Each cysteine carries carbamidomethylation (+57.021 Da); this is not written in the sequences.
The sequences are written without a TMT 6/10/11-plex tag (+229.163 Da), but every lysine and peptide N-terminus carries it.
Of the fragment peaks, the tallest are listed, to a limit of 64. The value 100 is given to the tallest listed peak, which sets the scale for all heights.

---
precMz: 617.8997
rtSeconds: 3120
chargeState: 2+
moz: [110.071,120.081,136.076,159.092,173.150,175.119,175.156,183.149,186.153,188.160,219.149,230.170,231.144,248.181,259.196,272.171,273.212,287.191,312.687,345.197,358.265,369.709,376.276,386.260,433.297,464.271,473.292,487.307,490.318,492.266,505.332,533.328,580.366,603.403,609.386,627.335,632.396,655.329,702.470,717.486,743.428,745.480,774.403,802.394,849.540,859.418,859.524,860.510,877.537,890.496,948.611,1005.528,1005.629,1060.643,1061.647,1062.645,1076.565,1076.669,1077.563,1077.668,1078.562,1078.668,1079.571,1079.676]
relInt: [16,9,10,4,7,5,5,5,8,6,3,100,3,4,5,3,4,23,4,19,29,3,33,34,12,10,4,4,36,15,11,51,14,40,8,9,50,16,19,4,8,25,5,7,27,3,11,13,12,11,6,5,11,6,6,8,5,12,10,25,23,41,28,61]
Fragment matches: 120.081: imm(F); 230.170: tag ion; 259.196: a1; 287.191: b1; 358.265: a2; 376.276: y1; 386.260: b2; 473.292: y2-NH3; 490.318: y2; 505.332: a3; 533.328: b3; 603.403: y3; 609.386: p-NH3 2+; 632.396: b4; 702.470: y4; 717.486: a5; 745.480: b5; 849.540: y5; 859.524: b6; 948.611: y6
Assignment: GVFVLNK (confidence 0.99)
Molecular formula: C53[13C]8H101N11[15N]2O13
Theoretical neutral mass: 1233.7851 Da
Error: -0.2 ppm
Explained intensity: 52%
Cleavages seen: 6 of 6
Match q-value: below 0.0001

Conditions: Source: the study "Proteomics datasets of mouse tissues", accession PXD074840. Organism: Mus musculus. Conditions of this sample: strain: C57BL/6N; sex: male and female mixed in TMT set. Enzyme: trypsin. Recorded with HCD fragmentation (instrument: Orbitrap Exploris 240).